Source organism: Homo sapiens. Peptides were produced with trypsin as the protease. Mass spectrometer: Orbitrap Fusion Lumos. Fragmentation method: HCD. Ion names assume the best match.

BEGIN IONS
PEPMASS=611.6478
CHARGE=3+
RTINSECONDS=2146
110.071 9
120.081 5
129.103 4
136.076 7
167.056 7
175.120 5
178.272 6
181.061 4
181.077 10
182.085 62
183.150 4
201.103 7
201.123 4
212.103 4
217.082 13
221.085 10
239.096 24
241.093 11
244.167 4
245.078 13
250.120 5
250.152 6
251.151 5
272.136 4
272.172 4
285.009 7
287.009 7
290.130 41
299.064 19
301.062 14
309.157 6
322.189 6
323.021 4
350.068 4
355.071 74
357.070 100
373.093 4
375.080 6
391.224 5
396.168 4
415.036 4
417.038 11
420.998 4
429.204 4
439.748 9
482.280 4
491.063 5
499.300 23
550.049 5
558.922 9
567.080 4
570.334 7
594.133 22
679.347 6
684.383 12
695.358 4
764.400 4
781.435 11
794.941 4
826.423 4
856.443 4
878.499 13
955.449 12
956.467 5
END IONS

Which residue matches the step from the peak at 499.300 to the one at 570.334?
Gap 71.034: alanine (A), residue mass 71.037.

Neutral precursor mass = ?
1831.922 Da. Working: subtract the proton mass 1.00728 from the m/z, then multiply by 3.

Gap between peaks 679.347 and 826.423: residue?
Gap: 147.076 | Match: phenylalanine (F) | Residue mass: 147.068

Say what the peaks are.
175.120 y1; 499.300 y4; 250.152 y4²⁺; 570.334 y5; 684.383 y6; 781.435 y7; 391.224 y7²⁺; 878.499 y8; 439.748 y8²⁺; 794.941 y14²⁺; 245.078 b2; 429.204 b4; 679.347 b6; 826.423 b7; 955.449 b8; 272.136 y2-NH3; 482.280 y4-NH3; 764.400 y7-NH3; 217.082 a2; 309.157 int. PPN; 322.189 int. ALH; 110.071 imm H; 120.081 imm F

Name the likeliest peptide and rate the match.
* DEIALHFEPPNAPLNR, 99%

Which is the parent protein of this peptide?
B-cell lymphoma 6 protein (BCL6, P41182), residues 310 to 325.

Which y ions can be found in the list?
y1, y4, y5, y6, y7, y8 and y14.